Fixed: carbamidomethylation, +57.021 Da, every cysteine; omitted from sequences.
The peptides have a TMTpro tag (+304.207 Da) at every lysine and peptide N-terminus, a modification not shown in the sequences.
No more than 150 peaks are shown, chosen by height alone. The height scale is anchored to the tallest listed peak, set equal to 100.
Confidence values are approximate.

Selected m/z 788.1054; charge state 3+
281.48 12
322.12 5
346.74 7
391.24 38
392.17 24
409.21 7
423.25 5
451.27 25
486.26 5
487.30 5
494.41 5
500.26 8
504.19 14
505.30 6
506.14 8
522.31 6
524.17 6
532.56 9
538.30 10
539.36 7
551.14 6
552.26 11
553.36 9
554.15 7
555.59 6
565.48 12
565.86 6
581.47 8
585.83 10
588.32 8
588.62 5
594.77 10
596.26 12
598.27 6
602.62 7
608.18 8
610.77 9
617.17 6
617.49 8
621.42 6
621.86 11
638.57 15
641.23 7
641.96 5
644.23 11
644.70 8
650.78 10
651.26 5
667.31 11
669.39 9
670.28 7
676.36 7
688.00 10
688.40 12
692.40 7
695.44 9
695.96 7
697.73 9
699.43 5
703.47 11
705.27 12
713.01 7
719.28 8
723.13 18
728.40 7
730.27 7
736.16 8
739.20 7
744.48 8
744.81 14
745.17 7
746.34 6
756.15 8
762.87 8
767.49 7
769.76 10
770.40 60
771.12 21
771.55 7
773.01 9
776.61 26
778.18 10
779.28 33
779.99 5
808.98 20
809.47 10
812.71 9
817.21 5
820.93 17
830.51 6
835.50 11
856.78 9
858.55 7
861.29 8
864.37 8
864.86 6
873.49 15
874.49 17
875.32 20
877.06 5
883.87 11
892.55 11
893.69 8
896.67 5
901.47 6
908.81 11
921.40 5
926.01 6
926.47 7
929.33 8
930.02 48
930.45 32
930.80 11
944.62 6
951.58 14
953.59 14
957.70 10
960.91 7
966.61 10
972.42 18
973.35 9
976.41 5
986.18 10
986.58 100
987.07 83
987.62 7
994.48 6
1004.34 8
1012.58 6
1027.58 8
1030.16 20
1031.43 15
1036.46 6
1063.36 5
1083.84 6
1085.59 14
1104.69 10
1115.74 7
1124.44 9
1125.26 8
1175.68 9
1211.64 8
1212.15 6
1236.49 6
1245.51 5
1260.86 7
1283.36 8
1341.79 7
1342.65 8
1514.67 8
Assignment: IVSLLAASEAEVEQ[Deamidated]LLSER
ID confidence: 25%
Neutral mass: 2361.294 Da
Peaks accounted for: y3 (391.24) | y4 (504.19) | y5 (617.17) | y7 (875.32) | y9++ (552.26) | y12++ (695.96) | b5 (830.51) | b6 (901.47) | b7 (972.42) | b9++ (594.77) | b13++ (808.98) | b15++ (930.02) | b16++ (986.58) | b17++ (1030.16) | b4-H2O (699.43) | b9-H2O++ (585.83) | b14++ or a6 (873.49) | y4 isotope (505.30) | b7 isotope (973.35)

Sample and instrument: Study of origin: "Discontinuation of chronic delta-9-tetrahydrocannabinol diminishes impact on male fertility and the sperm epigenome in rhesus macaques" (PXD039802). Species sampled: Macaca mulatta. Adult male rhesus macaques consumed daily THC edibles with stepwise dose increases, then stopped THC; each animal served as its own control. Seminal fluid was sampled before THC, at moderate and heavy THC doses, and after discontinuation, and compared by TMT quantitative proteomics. Seminal fluid proteins digested on S-Trap micro with trypsin, labelled with TMTpro 18-plex in two plexes with pooled references; 2D reversed-phase fractionation (20 fractions), 140-min LC, Orbitrap Fusion SPS-MS3. Conditions of this sample: run type: fraction series; material: seminal fluid; mixed conditions: pre-THC, moderate THC, heavy THC and post-discontinuation samples plus pooled reference. Peptides were generated by digestion with trypsin. The instrument was Orbitrap Fusion. Fragments were measured at unit resolution, so match them within 0.5 m/z.